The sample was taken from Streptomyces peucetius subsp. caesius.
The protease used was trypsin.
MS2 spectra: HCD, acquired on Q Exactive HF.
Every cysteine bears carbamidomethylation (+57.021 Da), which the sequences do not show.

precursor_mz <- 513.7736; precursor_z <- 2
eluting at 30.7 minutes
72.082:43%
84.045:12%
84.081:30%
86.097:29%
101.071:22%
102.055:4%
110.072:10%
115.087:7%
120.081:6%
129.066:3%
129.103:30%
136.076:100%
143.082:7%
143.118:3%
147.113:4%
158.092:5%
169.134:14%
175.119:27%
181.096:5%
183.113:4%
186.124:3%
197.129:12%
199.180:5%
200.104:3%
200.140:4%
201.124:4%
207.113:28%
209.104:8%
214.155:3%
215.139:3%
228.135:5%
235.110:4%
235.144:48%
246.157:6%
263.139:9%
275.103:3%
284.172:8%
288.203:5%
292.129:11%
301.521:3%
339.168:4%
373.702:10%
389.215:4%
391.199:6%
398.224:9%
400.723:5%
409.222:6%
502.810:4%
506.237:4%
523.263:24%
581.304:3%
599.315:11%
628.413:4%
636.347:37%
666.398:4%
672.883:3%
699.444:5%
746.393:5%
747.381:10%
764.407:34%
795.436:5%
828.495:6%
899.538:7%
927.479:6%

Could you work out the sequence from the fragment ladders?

Since the precursor at m/z 513.7736 has charge 2+, its neutral mass is 1025.533 Da.

y series, read from the C-terminus, beginning at water plus a proton (19.018):
y1 175.119: +156.101 = R
y2 246.157: +71.038 = A
y3 409.222: +163.065 = Y
y4 523.263: +114.041 = N
y5 636.347: +113.084 = L/I
y6 764.407: +128.060 = Q
y7 927.479: +163.072 = Y
Mass difference, last y ion to MH+: 99.06 = V

b-ion ladder, read starting at the N-terminus, from a single proton (1.007):
b2 263.139: +262.132 = a gap that may be V + Y (this step gives no order)
b3 391.199: +128.060 = Q

With a calculated mass of 1025.529 Da, VYQINYAR is the matched peptide. The ladders do not distinguish L from I.

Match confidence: very high
Explained peaks:
y1	175.119
y2	246.157
y3	409.222
y4	523.263
y5	636.347
y6	764.407
y7	927.479
b2	263.139
b3	391.199
y1-NH3	158.092
y4-NH3	506.237
y6-NH3	747.381
a2	235.144
int(IN-CO)	200.140
int(YA-CO)	207.113
int(IN)	228.135
int(YA)	235.110
int(YQ)	292.129
imm V	72.082
imm Q-NH3	84.045
imm L/I	86.097
imm Q	101.071
imm Y	136.076